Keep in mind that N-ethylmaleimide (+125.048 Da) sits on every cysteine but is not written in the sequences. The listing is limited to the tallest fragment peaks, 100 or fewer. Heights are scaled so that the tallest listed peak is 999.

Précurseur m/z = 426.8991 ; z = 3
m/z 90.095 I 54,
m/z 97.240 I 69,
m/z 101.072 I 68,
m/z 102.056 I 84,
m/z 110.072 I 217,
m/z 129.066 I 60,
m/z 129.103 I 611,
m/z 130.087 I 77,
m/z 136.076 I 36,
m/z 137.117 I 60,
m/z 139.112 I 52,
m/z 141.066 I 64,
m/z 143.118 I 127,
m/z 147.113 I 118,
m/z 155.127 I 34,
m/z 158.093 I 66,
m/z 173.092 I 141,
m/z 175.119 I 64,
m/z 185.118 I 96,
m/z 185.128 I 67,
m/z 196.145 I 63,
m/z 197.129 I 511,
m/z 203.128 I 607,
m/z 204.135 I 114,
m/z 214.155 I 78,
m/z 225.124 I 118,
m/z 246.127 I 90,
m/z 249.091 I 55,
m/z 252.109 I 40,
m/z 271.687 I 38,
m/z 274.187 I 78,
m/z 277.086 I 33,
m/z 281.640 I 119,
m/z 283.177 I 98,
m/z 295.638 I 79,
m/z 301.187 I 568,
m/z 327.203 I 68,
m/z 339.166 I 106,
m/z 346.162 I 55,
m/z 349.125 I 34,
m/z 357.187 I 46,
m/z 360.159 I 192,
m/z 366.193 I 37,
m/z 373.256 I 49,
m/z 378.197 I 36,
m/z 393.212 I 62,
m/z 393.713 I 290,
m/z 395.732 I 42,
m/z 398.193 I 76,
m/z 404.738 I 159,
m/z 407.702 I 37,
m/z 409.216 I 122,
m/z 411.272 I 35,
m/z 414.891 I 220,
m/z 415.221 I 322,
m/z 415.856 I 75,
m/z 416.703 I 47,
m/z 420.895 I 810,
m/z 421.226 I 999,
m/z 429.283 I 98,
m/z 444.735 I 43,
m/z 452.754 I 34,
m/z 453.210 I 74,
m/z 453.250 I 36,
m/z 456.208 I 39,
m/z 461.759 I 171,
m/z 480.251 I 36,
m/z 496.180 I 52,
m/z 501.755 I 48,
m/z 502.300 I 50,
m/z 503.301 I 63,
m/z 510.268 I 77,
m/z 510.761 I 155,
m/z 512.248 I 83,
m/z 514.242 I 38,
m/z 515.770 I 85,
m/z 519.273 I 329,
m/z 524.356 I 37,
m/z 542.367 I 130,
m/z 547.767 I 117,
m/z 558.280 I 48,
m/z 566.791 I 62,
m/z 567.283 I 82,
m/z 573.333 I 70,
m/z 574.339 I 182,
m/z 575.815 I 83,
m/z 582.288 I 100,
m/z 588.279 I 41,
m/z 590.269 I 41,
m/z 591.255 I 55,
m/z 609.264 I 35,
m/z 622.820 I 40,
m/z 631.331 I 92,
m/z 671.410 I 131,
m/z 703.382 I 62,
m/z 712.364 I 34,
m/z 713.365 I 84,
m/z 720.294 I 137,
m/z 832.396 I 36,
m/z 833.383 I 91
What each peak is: 421.226 = precursor-NH3^3+, 420.895 = precursor-H2O^3+, 129.103 = y1-H2O, 301.187 = y3, 519.273 = y9^2+, 110.072 = Imm-H, 360.159 = b6-H2O^2+, 461.759 = y8^2+, 404.738 = y7^2+, 510.761 = y9-NH3^2+, 720.294 = b6-NH3, 671.410 = y6, 542.367 = y5, 147.113 = y1, 225.124 = b2-NH3, 204.135 = y2, 339.166 = b3-H2O, 283.177 = y3-H2O, 429.283 = y4, 833.383 = b7-NH3, 102.056 = Imm-E, 575.815 = y10^2+, 295.638 = b5-H2O^2+, 214.155 = a2, 130.087 = y1-NH3, 510.268 = y9-H2O^2+, 453.210 = b4-H2O, 327.203 = y6-H2O^2+, 101.072 = a1, 566.791 = b10^2+, 591.255 = b5-NH3, 496.180 = internal DNHE, 558.280 = b10-NH3^2+, 416.703 = b7-H2O^2+, 395.732 = y7-H2O^2+, 590.269 = b5-H2O, 252.109 = internal NH, 271.687 = y5^2+, 832.396 = b7-H2O, 453.250 = y8-NH3^2+, 411.272 = y4-H2O, 452.754 = y8-H2O^2+
Rank 1: QLDNHEIKPGK, secure
Formula: C55H91N17O18
Mass error: +2.1 ppm
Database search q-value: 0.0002
Order not shown by the fragments: none

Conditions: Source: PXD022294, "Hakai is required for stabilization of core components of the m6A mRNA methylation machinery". Sampled organism(s): Drosophila melanogaster. The enzyme used for digestion was trypsin. Note that the data were acquired on Q Exactive Plus with HCD fragmentation.